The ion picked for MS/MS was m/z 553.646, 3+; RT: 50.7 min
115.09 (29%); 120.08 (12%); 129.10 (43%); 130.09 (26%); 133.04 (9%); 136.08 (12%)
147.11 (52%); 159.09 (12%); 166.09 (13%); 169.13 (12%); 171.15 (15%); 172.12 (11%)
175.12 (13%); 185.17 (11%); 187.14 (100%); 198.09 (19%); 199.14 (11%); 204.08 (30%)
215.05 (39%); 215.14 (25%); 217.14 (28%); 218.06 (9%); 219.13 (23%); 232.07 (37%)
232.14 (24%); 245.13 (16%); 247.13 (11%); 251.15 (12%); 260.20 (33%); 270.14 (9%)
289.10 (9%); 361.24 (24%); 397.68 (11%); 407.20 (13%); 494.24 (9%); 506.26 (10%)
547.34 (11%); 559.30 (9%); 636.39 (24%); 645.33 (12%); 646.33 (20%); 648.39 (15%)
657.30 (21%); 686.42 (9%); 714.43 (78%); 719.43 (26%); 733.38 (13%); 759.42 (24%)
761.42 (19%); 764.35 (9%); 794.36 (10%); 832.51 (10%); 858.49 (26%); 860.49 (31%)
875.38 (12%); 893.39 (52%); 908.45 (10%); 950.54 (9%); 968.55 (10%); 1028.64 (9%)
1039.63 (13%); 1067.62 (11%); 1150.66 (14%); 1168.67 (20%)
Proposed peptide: AC[Carbamidomethyl]GVSRPVIATSVTIK (0.99)
Modified residues: carbamidomethylation on C2 | Calculated monoisotopic mass: 1657.9185 Da | Backbone bonds with an ion: 11 of 15 | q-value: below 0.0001 | Observed mass: 1657.916 Da
Ions assigned:
- y1-H2O, 129.10
- y1-NH3, 130.09
- C(cam) immonium, 133.04
- y1, 147.11
- a2, 204.08
- b2, 232.07
- y2, 260.20
- b3, 289.10
- y3, 361.24
- y5, 547.34
- y12++, 636.39
- y6, 648.39
- y14++, 714.43
- y7, 719.43
- y8, 832.51
- y10, 1028.64

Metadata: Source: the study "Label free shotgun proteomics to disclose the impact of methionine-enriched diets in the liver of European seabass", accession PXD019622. Organism(s): Dicentrarchus labrax. Experimental condition: material: liver; time: 85 days of feeding. Cleaved with trypsin. For these measurements the instrument was Q Exactive.